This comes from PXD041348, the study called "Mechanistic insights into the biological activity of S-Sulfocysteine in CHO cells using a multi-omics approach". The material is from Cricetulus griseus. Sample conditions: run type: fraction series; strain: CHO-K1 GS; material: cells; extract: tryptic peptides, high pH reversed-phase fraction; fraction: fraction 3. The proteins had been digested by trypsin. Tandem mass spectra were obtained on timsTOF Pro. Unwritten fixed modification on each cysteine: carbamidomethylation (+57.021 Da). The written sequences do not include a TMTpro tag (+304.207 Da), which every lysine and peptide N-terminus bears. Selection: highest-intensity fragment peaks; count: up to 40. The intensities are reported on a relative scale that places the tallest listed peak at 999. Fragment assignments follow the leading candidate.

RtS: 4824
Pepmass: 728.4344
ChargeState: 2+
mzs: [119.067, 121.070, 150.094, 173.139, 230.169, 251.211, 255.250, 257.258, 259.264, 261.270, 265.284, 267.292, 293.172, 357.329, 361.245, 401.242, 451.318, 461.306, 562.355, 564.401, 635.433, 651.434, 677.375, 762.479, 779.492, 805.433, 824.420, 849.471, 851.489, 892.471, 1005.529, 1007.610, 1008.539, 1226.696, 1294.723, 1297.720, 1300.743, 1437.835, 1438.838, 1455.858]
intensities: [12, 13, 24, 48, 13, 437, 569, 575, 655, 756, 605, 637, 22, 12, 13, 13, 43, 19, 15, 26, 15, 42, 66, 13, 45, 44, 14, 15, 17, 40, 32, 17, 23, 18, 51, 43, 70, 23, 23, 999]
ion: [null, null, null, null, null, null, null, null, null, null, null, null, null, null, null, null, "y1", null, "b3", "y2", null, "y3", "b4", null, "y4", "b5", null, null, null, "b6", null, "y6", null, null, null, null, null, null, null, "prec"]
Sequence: GSLDQSLK, probability 0.90
Precursor mass error: -3.3 ppm; Share of listed intensity explained: 22%; Cleavages seen: 6 of 7; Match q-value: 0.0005; Neutral mass: 1454.854 Da; Order not shown by the fragments: G1-S2